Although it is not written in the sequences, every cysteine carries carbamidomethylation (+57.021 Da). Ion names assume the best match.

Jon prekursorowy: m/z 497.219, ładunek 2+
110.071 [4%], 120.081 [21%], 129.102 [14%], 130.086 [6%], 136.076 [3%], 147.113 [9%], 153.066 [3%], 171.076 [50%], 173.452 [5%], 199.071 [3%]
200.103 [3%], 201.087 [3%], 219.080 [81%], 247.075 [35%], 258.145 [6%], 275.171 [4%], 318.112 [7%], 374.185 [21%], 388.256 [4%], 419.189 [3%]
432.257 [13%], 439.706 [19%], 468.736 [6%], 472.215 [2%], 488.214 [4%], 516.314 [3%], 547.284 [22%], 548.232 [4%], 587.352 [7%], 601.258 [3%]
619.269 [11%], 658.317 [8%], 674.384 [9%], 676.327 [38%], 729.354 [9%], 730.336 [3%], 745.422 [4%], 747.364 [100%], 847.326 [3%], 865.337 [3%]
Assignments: y4 (547.284), y3 (432.257), y5-NH3 (658.317), parent-H2O 2+ (488.214)
Candidates: {"[Acetyl]-M[Oxidation]EQDEKR": "favoured", "[Acetyl]-M[Oxidation]QEDEKR": "outside chance"}
The peaks leave doubt about the order of one residue pair.
Precursor neutral mass: 992.423 Da

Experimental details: Species in the dataset: Sulfurospirillum multivorans and Sulfurospirillum cavolei NBRC 109482. Cells lysed by bead mill; crude extract run briefly into SDS gel, band excised, reduced, alkylated, trypsin digested, ZipTip desalted; nano-LC C18 90 min gradient, Orbitrap Fusion DDA with HCD. Sample details: material: cells; extract: crude extract, short SDS gel cleanup. Digestion was done with trypsin. Data were collected with HCD fragmentation on Orbitrap Fusion.